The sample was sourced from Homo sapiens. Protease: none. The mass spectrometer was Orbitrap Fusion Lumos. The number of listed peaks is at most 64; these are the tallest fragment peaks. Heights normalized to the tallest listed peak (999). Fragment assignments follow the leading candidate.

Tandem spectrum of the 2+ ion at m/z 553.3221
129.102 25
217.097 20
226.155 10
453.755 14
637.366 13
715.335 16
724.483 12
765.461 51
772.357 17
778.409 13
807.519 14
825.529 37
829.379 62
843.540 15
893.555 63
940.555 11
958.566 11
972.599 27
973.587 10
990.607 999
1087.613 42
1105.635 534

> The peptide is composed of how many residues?
Its length is 9 residues.

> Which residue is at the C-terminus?
Phenylalanine, i.e. F.

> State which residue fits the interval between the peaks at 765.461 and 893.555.
The spacing of 128.094 matches lysine (K), whose residue mass is 128.095.

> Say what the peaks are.
- y8, 990.61
- precursor, 1105.64
- y7, 893.56
- y6, 765.46
- y8-H2O, 972.60
- y5, 637.37
- internal-PKKRLT, 724.48
- b8, 940.56
- internal-PK, 226.16
- y8-NH3, 973.59

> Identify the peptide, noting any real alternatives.
DPKKRLTTF
Posterior probability: 0.99

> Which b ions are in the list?
b8.

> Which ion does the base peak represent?
The signal at m/z 990.607 corresponds to y8, namely the last 8 residues (PKKRLTTF), charge 1+.

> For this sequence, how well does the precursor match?
m/z calculated: 553.3218. Resulting error: +0.5 ppm.